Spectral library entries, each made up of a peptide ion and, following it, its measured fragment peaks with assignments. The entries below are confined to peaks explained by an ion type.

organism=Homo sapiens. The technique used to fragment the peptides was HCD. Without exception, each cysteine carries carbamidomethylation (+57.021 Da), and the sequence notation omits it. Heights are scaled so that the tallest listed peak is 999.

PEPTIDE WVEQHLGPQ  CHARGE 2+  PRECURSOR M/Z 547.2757
159.092, 269 [W immonium]
171.113, 44 [int. LG]
244.130, 270 [y2]
258.161, 777 [a2]
286.156, 297 [b2]
301.152, 168 [y3]
395.168, 46 [int. EQH]
414.234, 76 [y4]
508.251, 90 [int. EQHL]
538.763, 647 [precursor-NH3++]
551.296, 121 [y5]
662.329, 73 [y6-NH3]
679.356, 100 [y6]
776.376, 52 [b6-NH3]
790.388, 177 [y7-H2O]
793.397, 73 [b6]
808.396, 999 [y7]
833.394, 106 [b7-NH3]
850.422, 127 [b7]
907.465, 280 [y8]
Match probability: 0.99

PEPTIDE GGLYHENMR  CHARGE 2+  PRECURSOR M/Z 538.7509
110.072, 187 [H immonium]
136.076, 406 [Y immonium]
158.092, 34 [y1-NH3]
175.119, 162 [y1]
200.139, 34 [a3]
228.134, 230 [b3]
267.108, 56 [int. HE]
273.135, 45 [int. YH-CO]
289.132, 26 [y2-NH3]
301.129, 131 [int. YH]
306.159, 50 [y2]
343.655, 666 [y5++]
381.151, 23 [int. HEN]
403.175, 39 [y3-NH3]
416.676, 33 [y6-NH3++]
420.202, 238 [y3]
425.187, 321 [y6++]
430.173, 39 [int. YHE]
481.729, 65 [y7++]
500.262, 92 [a5]
510.240, 74 [y8++]
528.257, 71 [b5]
529.746, 34 [precursor-H2O++]
530.247, 41 [precursor-H2O++ M+1]
531.235, 57 [y4-H2O]
532.221, 32 [y4-NH3]
549.245, 696 [y4]
657.300, 37 [b6]
669.277, 62 [y5-NH3]
686.303, 999 [y5]
771.341, 32 [b7]
832.338, 27 [y6-NH3]
849.366, 485 [y6]
962.451, 23 [y7]
Match probability: 0.99

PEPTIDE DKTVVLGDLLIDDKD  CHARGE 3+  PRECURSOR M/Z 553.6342
199.181, 165 [int. LL-CO]
201.124, 67 [int. TV]
226.119, 73 [b2-H2O]
227.175, 106 [int. LL]
244.129, 98 [b2]
262.139, 83 [y2]
286.142, 88 [int. LGD]
303.144, 107 [y5++]
359.686, 104 [y6++]
377.168, 231 [y3]
414.728, 50 [b8++]
444.245, 77 [b4]
471.270, 66 [b9++]
492.195, 470 [y4]
525.303, 65 [b5-H2O]
543.316, 194 [b5]
605.279, 999 [y5]
656.397, 107 [b6]
718.363, 476 [y6]
828.448, 614 [b8]
923.527, 61 [b9-H2O]
924.514, 49 [b9-NH3]
941.533, 489 [b9]
1003.497, 101 [y9]
1054.615, 171 [b10]
Match probability: 0.98

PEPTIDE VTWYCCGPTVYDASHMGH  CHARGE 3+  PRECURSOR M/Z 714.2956
110.072, 106 [H immonium]
133.043, 94 [C(cam) immonium]
136.076, 405 [Y immonium]
156.077, 165 [y1]
159.092, 999 [W immonium]
173.129, 397 [a2]
201.123, 245 [b2]
213.099, 113 [y2]
260.139, 118 [int. TW-CO]
288.134, 159 [int. TW]
321.069, 85 [int. CC]
324.101, 107 [int. YC]
344.139, 155 [y3]
369.192, 217 [b3-H2O]
378.090, 77 [int. CCG]
481.196, 124 [y4]
568.228, 155 [y5]
636.280, 87 [y12++]
639.266, 212 [y6]
716.288, 95 [y13++]
754.294, 300 [y7]
796.304, 169 [y14++]
877.840, 142 [y15++]
917.357, 676 [y8]
1016.424, 117 [y9]
1117.475, 70 [y10]
1214.524, 162 [y11]
1271.549, 187 [y12]
1431.581, 70 [y13]
Match probability: 0.99